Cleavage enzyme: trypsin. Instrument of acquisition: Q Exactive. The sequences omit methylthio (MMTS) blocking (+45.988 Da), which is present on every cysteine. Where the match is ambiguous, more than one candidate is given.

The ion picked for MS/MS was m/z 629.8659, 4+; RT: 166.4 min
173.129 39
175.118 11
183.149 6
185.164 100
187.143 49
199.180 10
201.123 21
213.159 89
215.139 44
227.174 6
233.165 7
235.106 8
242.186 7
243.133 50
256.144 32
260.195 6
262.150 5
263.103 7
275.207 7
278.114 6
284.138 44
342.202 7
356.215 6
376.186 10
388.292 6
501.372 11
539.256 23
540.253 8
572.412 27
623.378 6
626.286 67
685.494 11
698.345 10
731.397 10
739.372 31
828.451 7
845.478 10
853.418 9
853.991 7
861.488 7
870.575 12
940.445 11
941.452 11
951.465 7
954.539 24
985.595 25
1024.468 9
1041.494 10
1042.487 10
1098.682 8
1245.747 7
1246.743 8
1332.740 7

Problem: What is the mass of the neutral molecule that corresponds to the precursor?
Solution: In daltons, 2515.434, from (m/z − 1.00728) × 4.

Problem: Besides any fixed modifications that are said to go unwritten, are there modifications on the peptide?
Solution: Nope.

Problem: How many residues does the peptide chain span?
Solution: Residues: 21.

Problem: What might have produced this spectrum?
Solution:
- VLLPWWNSFKFLDGQIALLKK (prob. 99%)

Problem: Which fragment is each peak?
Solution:
a2 185.164
b2 213.159
y2 275.207
internal FLD 376.186
y3 388.292
y4 501.372
y5 572.412
y11++ 623.378
y6 685.494
y15++ 861.488
y8 870.575
y16++ 954.539
y9 985.595
y10 1098.682
y11 1245.747
y11 13C 1246.743
Likely also present: LELLDFLTSNLSNYSR (3+, m/z 628.99): y1 175.118, b2 243.133, y2 262.150, b3 356.215, y4 539.256, y5 626.286, b6 731.397, y6 739.372, y7 853.418, y8 940.445, y9 1041.494